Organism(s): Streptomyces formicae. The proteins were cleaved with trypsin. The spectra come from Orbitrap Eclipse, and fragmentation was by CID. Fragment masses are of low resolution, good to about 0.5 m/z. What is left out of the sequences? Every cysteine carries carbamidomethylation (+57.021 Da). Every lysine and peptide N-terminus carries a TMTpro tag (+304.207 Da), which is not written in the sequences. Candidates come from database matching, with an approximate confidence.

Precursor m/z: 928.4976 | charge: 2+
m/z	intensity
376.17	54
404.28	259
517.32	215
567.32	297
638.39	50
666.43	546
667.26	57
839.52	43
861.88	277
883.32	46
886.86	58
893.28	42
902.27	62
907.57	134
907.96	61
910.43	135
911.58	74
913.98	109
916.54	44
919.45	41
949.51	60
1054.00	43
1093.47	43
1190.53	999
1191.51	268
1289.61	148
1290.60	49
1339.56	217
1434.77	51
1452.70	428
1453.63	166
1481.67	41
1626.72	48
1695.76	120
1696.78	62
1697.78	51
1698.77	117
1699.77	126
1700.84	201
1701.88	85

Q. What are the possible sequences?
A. VYVPGEQFDAASIR, probability 0.99

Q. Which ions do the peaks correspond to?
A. 517.32 = y5, 907.57 = y8, 1093.47 = y10, 1190.53 = y11, 1289.61 = y12, 1452.70 = y13, 404.28 = b1, 567.32 = b2, 666.43 = b3, 949.51 = b6, 1339.56 = b9, 1481.67 = b11, 1434.77 = y13-H2O, 376.17 = a1, 638.39 = a3, 919.45 = precursor-H2O 2+, 667.26 = b3 M+1, 1191.51 = y11 M+1, 1290.60 = y12 M+1, 1453.63 = y13 M+1

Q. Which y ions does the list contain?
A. y5, y8, y10, y11, y12 and y13.

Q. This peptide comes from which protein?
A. Uncharacterized protein (KY5_0894c, A0A291Q2S6), residues 47 to 60.

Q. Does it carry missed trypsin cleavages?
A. Zero missed sites.

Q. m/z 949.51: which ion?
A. m/z 949.51 is b6: the first 6 residues (VYVPGE), charge 1+.